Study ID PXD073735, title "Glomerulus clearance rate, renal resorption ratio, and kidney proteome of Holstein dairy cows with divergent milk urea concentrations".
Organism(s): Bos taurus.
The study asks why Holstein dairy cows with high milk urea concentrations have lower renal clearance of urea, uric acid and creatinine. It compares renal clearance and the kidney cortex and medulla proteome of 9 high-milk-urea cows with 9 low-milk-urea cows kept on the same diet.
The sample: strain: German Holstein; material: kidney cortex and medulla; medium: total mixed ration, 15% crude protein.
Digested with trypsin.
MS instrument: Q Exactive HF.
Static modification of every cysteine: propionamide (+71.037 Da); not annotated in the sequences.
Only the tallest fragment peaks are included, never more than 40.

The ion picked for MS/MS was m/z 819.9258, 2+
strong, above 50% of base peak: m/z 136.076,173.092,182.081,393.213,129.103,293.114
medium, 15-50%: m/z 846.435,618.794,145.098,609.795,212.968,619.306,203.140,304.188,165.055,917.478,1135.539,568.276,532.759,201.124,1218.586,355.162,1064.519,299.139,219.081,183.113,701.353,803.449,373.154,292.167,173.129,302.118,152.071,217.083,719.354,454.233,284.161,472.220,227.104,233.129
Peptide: KYTPEQVAM[Oxidation]ATVTAL
Estimated confidence: very strong
Theoretical neutral mass: 1637.8335 Da
Bond coverage: 10 of 14
Protein: Fructose-bisphosphate aldolase B (ALDOB, Q3T0S5)
Species: Bos taurus
Measured neutral mass: 1637.837 Da
Cleavage: one end was not made by the enzyme
Order not fixed by the main ion series: K1-Y2, P4-E5, Q6-V7, A14-L15
Fragment annotation: y(2) = 203.140, y(3) = 304.188, b(2) = 292.167, b(3) = 393.213, b(5) = 619.306, b(7) = 846.435, b(8) = 917.478, b(9) = 1064.519, b(9)(2+) = 532.759, b(10) = 1135.539, b(10)(2+) = 568.276, b(11)(2+) = 618.794, b(11)-H2O = 1218.586, b(11)-H2O(2+) = 609.795, internal AT-CO = 145.098, internal AT = 173.092, internal TV-CO = 173.129, internal TV-H2O = 183.113, internal TV = 201.124, internal AM[Oxidation] = 219.081, internal PE = 227.104, internal PEQ = 355.162, internal PEQV = 454.233, imm(Y) = 136.076